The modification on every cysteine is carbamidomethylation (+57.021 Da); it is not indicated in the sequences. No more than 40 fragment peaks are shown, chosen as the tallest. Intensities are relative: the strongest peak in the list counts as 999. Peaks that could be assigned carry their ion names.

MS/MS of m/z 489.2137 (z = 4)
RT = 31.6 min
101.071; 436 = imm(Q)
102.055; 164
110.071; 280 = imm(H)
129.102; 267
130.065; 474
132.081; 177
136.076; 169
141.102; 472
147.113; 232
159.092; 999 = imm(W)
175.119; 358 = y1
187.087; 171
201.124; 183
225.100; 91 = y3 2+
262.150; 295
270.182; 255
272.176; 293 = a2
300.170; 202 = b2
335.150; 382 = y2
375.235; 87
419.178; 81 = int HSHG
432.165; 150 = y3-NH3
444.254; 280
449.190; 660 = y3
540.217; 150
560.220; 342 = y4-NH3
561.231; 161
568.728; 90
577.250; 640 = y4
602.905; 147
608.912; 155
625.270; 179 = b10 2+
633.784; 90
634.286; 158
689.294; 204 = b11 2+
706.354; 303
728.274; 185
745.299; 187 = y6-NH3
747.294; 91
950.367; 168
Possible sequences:
  IWQCHSHGWGQQNCR (prob. 90%)
Monoisotopic mass: 1952.8271 Da; Cleavages seen: 6 of 14; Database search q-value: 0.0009; Neutral mass: 1952.826 Da; Residues whose order the peaks leave open: I1-W2, Q3-G10

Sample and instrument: Sample from Macaca mulatta. Sample conditions: material: cerebrospinal fluid. Protein digestion was performed with trypsin. Fragmentation by HCD; spectra measured on Q Exactive.